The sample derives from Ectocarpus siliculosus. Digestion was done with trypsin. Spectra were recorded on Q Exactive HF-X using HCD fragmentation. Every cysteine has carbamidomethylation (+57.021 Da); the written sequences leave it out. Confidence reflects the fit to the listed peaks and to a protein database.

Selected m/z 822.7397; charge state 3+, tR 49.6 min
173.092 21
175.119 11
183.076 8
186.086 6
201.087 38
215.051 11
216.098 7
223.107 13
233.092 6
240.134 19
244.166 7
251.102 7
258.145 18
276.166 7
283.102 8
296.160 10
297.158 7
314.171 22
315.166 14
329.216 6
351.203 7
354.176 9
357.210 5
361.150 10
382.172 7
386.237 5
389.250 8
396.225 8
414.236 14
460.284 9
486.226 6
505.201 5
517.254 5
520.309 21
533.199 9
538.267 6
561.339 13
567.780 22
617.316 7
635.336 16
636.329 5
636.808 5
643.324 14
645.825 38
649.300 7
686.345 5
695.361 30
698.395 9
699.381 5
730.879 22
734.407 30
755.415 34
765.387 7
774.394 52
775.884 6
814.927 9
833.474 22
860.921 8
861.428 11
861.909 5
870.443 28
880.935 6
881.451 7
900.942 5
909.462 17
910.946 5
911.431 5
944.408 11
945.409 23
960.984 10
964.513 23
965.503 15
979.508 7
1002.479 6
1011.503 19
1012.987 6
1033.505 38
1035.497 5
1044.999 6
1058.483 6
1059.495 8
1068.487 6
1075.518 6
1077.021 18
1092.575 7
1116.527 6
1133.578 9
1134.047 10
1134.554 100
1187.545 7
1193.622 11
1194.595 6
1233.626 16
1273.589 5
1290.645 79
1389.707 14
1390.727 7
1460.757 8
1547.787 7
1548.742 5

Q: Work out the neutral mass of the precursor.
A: M = (m/z − 1.00728) × 3 = 2465.197 Da.

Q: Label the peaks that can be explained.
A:
173.092,a(2)
183.076,b(2)-H2O
201.087,b(2)
296.160,b(3)-H2O
314.171,b(3)
520.309,y(5)
635.336,y(6)
734.407,y(7)
833.474,y(8)
860.921,y(16)^2+
861.428,y(16)^2+ iso1
960.984,y(18)^2+
964.513,y(9)
979.508,y(19)-CH4SO^2+
1011.503,y(19)^2+
1077.021,y(20)^2+
1092.575,y(10)
1193.622,y(11)
1273.589,b(12)

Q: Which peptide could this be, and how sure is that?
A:
  EALMTTVHAM(ox)TATQMVVDGTSKK (0.99)

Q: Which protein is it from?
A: Glyceraldehyde-3-phosphate dehydrogenase (GAP, D7FSU9), residues 214 to 236.

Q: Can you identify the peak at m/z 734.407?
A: The signal at m/z 734.407 is annotated y(7): the last 7 residues (VDGTSKK), charge 1+.